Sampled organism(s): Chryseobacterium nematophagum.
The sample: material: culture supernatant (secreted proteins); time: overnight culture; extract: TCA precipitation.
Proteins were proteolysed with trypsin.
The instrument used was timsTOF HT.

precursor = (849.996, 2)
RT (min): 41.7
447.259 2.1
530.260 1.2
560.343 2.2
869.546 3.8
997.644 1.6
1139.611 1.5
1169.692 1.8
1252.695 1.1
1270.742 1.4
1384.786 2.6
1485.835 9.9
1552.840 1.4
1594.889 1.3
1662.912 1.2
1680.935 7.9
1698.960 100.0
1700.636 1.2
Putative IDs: unassigned
Precursor neutral mass: 1697.977 Da